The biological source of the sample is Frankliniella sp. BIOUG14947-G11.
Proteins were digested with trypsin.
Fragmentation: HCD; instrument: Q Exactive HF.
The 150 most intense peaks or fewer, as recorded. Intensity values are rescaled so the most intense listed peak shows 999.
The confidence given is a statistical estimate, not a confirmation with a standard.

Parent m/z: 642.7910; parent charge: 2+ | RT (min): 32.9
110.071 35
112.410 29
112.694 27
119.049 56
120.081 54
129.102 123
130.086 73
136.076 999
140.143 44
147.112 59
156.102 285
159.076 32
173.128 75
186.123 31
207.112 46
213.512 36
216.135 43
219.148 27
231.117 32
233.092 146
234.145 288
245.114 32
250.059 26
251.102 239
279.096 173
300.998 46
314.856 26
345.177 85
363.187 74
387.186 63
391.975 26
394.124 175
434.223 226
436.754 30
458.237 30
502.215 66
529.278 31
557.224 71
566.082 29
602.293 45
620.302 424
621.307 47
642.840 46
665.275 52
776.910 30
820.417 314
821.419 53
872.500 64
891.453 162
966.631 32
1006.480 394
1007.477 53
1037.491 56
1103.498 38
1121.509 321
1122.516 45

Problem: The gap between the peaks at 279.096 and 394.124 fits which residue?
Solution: Observed difference: 115.028. Matching residue: aspartate (D). Residue mass: 115.027.

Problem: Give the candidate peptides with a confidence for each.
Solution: YDDAK(lac)WAESK
Confidence in the match: 90%

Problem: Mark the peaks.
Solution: 129.102 [y1-H2O], 130.086 [y1-NH3], 136.076 [immonium Y], 147.112 [y1], 216.135 [y2-H2O], 234.145 [y2], 251.102 [a2], 279.096 [b2], 345.177 [y3-H2O], 363.187 [y3], 387.186 [internal-DAK(lac)], 394.124 [b3], 434.223 [y4], 458.237 [internal-AK(lac)W], 502.215 [internal-DDAK(lac)], 529.278 [internal-AK(lac)WA], 602.293 [y5-H2O], 620.302 [y5], 621.307 [y5 isotope], 665.275 [b5], 820.417 [y6], 821.419 [y6 isotope], 891.453 [y7], 1006.480 [y8], 1007.477 [y8 isotope], 1103.498 [y9-H2O], 1121.509 [y9], 1122.516 [y9 isotope]

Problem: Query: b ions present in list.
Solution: b2, b3 and b5.